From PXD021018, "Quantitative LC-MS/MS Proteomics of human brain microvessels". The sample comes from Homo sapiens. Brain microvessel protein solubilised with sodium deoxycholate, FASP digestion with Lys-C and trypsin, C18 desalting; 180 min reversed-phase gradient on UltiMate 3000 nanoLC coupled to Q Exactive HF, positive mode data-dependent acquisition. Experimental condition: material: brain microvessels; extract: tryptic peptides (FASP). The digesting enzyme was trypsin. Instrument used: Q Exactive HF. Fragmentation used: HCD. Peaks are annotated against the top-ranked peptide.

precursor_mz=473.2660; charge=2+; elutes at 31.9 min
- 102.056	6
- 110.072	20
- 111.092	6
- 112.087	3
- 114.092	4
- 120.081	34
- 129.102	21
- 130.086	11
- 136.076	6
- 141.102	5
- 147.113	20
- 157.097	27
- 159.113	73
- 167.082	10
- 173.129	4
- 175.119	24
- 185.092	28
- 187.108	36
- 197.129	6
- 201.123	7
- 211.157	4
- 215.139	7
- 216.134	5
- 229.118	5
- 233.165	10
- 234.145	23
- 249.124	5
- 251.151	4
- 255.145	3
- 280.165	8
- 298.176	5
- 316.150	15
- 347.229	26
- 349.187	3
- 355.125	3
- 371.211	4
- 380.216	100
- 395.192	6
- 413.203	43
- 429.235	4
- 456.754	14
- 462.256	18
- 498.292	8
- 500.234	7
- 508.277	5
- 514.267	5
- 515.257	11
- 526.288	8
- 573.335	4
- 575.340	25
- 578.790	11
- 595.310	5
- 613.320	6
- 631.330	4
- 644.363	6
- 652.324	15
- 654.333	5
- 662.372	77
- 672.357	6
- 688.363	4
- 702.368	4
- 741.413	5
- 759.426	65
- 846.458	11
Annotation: 147.113 (y1 +K), 234.145 (y2 +S), 347.229 (y3 +L), 462.256 (y4 +D), 575.340 (y5 +L), 662.372 (y6 +S), 759.426 (y7 +P), 380.216 (y7++), 846.458 (y8 +S), 187.108 (b2 +VS), 129.102 (y1-H2O), 130.086 (y1-NH3), 216.134 (y2-H2O), 644.363 (y6-H2O), 741.413 (y7-H2O), 371.211 (y7-H2O++), 159.113 (a2), 157.097 (SP-CO internal), 167.082 (SP-H2O internal), 173.129 (SL-CO internal), 185.092 (SP internal), 201.123 (SL internal), 229.118 (LD internal), 280.165 (PSL-H2O internal), 298.176 (PSL internal), 316.150 (SLD internal), 413.203 (PSLD internal), 429.235 (SLDL internal), 526.288 (PSLDL internal), 613.320 (PSLDLS internal)
Sequence: VSPSLDLSK
Certainty: secure
Also possible: none found
Formula: C41H72N10O15 | Monoisotopic mass: 944.5179 Da | Mass error: -0.4 ppm | Intensity explained: 72% | Organism: Homo sapiens | Precursor neutral mass: 944.517 Da | Termini: one end was not made by the enzyme | Order taken from the database: none